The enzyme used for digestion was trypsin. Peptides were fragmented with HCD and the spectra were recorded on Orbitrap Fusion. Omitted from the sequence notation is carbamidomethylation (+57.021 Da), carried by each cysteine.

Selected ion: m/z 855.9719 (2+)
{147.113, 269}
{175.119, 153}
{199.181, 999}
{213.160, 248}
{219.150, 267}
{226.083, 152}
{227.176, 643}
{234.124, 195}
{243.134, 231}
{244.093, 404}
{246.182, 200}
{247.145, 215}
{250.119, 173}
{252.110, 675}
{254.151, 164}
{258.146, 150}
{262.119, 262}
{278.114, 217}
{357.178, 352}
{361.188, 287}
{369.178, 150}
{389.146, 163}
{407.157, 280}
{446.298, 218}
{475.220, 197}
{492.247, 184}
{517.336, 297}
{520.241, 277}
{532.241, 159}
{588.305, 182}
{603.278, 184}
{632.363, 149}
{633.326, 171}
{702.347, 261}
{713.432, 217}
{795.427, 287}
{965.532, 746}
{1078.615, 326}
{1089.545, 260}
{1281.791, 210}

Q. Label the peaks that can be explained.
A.
y1 147.113
y2 246.182
y4 446.298
y5 517.336
y6 632.363
y7 795.427
y9 965.532
y10 1078.615
b2 227.176
b5 633.326
a2 199.181
LEN internal 357.178
ENY-H2O internal 389.146
ENY internal 407.157
LENY internal 520.241

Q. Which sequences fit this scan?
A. ILENYIGIYDATVVK - 0.99

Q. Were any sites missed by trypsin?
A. None were missed.